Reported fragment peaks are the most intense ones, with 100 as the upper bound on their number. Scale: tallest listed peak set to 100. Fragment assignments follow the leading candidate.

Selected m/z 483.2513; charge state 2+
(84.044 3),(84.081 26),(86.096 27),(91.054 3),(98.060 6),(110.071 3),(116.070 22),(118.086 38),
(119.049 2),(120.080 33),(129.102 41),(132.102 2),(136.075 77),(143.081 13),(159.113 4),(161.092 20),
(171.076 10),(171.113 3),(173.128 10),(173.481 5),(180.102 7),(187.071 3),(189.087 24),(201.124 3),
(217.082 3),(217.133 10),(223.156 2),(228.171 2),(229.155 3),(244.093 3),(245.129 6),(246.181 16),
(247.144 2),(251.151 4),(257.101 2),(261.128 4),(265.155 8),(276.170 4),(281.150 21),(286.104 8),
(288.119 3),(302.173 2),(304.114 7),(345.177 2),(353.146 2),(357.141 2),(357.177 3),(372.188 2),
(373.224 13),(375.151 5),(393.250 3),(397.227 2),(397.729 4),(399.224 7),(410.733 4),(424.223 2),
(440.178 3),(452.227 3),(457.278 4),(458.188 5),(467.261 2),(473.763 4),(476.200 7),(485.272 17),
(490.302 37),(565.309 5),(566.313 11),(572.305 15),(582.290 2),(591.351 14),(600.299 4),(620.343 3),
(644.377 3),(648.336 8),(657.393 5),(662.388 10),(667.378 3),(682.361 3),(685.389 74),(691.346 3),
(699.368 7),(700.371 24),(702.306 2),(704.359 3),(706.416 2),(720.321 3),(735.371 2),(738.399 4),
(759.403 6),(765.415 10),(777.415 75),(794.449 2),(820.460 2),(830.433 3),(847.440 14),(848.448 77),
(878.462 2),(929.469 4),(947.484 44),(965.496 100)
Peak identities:
* 118.086 = y1 +V
* 246.181 = y2 +K
* 393.250 = y3 +F
* 490.302 = y4 +P
* 591.351 = y5 +T
* 662.388 = y6 +A
* 777.415 = y7 +D
* 878.462 = y8 +T
* 189.087 = b2 +ST
* 304.114 = b3 +D
* 375.151 = b4 +A
* 476.200 = b5 +T
* 720.321 = b7 +PF
* 228.171 = y2-H2O
* 229.155 = y2-NH3
* 644.377 = y6-H2O
* 759.403 = y7-H2O
* 171.076 = b2-H2O
* 286.104 = b3-H2O
* 357.141 = b4-H2O
* 458.188 = b5-H2O
* 702.306 = b7-H2O
* 161.092 = a2
* 965.496 = parent
* 288.119 = internal-TDA
* 373.224 = internal-PFK
* 84.081 = Imm-K-NH3
* 120.080 = Imm-F
Proposed sequence: STDATPFKV
Estimated confidence: 99%
Chemical formula: C43H68N10O15 | Theoretical neutral mass: 964.4866 Da | Precursor mass error: +1.5 ppm | Cleavages seen: 8 of 8 | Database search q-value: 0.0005 | Neutral mass: 964.488 Da | Stretches of unproven order: none

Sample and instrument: Origin (species): Homo sapiens. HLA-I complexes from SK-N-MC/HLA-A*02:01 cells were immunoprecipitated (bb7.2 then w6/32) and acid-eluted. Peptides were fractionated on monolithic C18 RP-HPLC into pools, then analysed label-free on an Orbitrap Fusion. Experimental condition: run type: fraction series; strain: SK-N-MC expressing HLA-A*02:01; material: cells; health: Ewing sarcoma; treatment: untreated; extract: HLA class I peptides (bb7.2 immunoprecipitation); fraction: 8. Enzyme: none (no digestion step). Analysis was carried out on Orbitrap Fusion.